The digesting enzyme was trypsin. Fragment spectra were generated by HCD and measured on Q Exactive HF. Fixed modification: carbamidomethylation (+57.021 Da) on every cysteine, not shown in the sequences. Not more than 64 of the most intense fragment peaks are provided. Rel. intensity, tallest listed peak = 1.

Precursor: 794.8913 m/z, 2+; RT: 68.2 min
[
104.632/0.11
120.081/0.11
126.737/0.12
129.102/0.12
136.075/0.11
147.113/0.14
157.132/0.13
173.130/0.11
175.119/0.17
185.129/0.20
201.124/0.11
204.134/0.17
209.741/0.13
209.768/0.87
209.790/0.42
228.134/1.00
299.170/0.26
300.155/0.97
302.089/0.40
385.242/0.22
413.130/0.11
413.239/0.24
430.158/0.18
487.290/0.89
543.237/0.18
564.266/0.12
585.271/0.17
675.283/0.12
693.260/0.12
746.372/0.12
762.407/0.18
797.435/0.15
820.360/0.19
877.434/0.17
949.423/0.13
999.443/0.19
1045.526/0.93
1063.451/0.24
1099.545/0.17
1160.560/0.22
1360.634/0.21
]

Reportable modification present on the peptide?
Yep: oxidation on M12.

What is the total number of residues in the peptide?
13 amino acid residues.

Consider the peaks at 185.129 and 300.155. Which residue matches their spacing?
The difference is 115.026, which corresponds to aspartate (D), residue mass 115.027.

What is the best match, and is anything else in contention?
AIDILNEQQQNM[+15.9949]R
Match probability: 0.99

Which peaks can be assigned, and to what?
y1+ +R: 175.119
y4+ +QNM[+15.9949]: 564.266
y6+ +QQ: 820.360
y7+ +E: 949.423
y8+ +N: 1063.451
b2+ +AI: 185.129
b3+ +D: 300.155
b4+ +I: 413.239
y5-NH3+: 675.283
a2+: 157.132
a4+: 385.242

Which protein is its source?
DNA-directed DNA polymerase (BSQ49_02875, A0A3Q8C8X5, Liquorilactobacillus hordei), residues 329 to 341.

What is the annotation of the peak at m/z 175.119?
Ion y1+ is the peak at m/z 175.119: the last residue (R), charge 1+.